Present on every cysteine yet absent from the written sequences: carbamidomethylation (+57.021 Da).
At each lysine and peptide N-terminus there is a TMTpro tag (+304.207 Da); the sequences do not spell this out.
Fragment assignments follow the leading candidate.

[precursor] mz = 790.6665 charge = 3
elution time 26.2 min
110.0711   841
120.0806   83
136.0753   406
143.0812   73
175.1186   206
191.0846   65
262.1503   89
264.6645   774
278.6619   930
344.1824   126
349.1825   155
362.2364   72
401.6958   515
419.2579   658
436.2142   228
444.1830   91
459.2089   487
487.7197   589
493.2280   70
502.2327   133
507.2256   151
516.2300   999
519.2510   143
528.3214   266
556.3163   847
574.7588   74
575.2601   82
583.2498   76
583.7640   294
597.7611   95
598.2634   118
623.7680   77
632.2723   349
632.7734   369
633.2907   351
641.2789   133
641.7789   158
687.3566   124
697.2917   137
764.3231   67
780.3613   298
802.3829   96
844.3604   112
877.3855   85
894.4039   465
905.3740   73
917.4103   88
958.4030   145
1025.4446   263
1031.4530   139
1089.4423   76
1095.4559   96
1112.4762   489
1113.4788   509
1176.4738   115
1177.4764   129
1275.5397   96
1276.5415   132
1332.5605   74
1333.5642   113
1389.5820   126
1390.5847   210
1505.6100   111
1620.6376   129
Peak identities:
- immonium H, 110.0711
- immonium F, 120.0806
- immonium Y, 136.0753
- y1, 175.1186
- y2, 262.1503
- b3++, 278.6619
- b4++, 344.1824
- y3, 349.1825
- b1, 362.2364
- b5++, 401.6958
- b2, 419.2579
- y4, 436.2142
- b6++, 459.2089
- b7++, 487.7197
- b8-H2O++, 507.2256
- b8++, 516.2300
- y5-CH4SO, 519.2510
- a3, 528.3214
- b3, 556.3163
- y5, 583.2498
- b9++, 597.7611
- b9++ 13C, 598.2634
- b10-H2O++, 632.2723
- b10-H2O++ 13C, 632.7734
- y6-CH4SO, 633.2907
- b10++, 641.2789
- b10++ 13C, 641.7789
- b4, 687.3566
- y6, 697.2917
- y7-CH4SO, 780.3613
- b5, 802.3829
- y7, 844.3604
- y8-CH4SO, 894.4039
- b6, 917.4103
- y8, 958.4030
- y9-CH4SO, 1025.4446
- b8, 1031.4530
- y9, 1089.4423
- y10-CH4SO, 1112.4762
- y10-CH4SO 13C, 1113.4788
- y10, 1176.4738
- y10 13C, 1177.4764
- y11-CH4SO, 1275.5397
- y11-CH4SO 13C, 1276.5415
- y12-CH4SO, 1332.5605
- y12-CH4SO 13C, 1333.5642
- y13-CH4SO, 1389.5820
- y13-CH4SO 13C, 1390.5847
What it could be:
- GGHMDDGGYSMNFNM(+15.99)SSSR [99%]
Modified residues: oxidation on M15
Monoisotopic mass: 2368.9796 Da
Error: -0.8 ppm
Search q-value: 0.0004
Neutral mass: 2368.978 Da
Stretches of unproven order: none

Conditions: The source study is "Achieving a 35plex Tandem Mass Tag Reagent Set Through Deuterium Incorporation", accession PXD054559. Derived from Homo sapiens. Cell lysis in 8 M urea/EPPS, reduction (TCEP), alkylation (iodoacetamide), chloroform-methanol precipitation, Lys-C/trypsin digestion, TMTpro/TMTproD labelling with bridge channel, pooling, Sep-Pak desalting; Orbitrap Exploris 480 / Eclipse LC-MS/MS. The sample: material: cells. Digestion enzyme: trypsin. Fragmentation: HCD.